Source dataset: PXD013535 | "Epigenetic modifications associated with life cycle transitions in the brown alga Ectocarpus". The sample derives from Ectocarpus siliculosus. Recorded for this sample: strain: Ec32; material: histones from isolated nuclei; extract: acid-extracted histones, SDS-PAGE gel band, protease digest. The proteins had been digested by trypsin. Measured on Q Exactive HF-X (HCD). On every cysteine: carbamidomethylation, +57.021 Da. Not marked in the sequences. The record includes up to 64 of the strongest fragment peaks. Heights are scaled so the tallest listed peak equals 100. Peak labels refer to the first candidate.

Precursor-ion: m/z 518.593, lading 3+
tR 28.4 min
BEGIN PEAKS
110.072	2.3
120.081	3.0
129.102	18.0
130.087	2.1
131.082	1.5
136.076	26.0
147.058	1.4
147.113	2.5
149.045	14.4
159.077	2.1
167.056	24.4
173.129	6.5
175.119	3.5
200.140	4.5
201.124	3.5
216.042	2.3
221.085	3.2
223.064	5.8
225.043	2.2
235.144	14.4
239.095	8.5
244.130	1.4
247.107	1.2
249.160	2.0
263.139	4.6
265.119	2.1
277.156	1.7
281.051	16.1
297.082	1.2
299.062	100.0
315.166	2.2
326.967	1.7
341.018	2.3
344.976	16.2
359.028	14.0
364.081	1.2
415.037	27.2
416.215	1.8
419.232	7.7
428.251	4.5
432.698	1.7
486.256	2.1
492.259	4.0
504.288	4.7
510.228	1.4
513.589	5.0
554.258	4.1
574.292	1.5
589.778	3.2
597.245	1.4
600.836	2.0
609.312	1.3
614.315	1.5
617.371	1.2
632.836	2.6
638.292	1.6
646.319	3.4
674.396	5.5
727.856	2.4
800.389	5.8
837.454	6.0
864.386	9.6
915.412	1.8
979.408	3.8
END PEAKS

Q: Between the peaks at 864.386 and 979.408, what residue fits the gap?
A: The gap comes to 115.022. The residue that fits is aspartate (D), residue mass 115.027.

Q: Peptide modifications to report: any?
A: Yes, it has oxidation on M10.

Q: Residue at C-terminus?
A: Arginine, R.

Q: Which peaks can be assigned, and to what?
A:
* 175.119 = y1 +R
* 638.292 = y5
* 864.386 = y7 +PE
* 432.698 = y7++
* 979.408 = y8 +D
* 554.258 = y9++ +K
* 589.778 = y10++ +A
* 646.319 = y11++ +L
* 727.856 = y12++ +Y
* 263.139 = b2 +VY
* 574.292 = y5-CH4SO
* 800.389 = y7-CH4SO
* 915.412 = y8-CH4SO
* 614.315 = y11-CH4SO++
* 235.144 = a2
* 136.076 = imm Y

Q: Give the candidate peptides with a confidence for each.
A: VYLAKDPETM(+15.99)QSR
Probability: 0.99
Further peaks fit a co-eluting peptide: SLYGLGGSKR (2+, m/z 519.29): b2 201.124, y5 504.288, y6 617.371, y7 674.396, y8 837.454